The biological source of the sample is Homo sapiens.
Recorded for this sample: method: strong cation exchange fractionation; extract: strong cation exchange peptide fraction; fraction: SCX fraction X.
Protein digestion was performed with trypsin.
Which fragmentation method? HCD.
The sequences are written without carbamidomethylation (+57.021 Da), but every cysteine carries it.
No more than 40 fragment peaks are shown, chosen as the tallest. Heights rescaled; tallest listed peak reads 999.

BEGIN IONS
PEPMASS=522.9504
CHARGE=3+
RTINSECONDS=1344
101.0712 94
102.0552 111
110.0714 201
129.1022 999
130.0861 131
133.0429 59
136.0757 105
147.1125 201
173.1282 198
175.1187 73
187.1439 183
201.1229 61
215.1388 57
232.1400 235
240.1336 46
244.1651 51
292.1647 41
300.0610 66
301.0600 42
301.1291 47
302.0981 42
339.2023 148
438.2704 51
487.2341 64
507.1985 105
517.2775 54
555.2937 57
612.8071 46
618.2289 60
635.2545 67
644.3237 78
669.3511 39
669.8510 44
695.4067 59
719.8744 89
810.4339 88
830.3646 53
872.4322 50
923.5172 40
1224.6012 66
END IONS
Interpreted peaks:
147.1125  y1
438.2704  y3
695.4067  y5
810.4339  y6
923.5172  y7
555.2937  y9^2+
1224.6012  y10
612.8071  y10^2+
669.3511  y11^2+
719.8744  y12^2+
644.3237  b6
872.4322  b8
129.1022  y1-H2O
130.0861  y1-NH3
339.2023  y5-H2O^2+
517.2775  prec-NH3^3+
302.0981  int DGE
102.0552  E immonium
136.0757  Y immonium
669.8510  y11^2+ isotope
Likeliest peptide: KTLDGELDEKYKK
Confidence in the match: 0.99
Alternatives: none found
Modifications: none
Calculated mass: 1565.8301 Da
Error: -0.5 ppm
Share of listed intensity explained: 58%
Bonds covered: 9 of 12
Protein match: Laminin subunit beta-1 (LAMB1, P07942)
Location: 1688-1700
Measured neutral mass: 1565.829 Da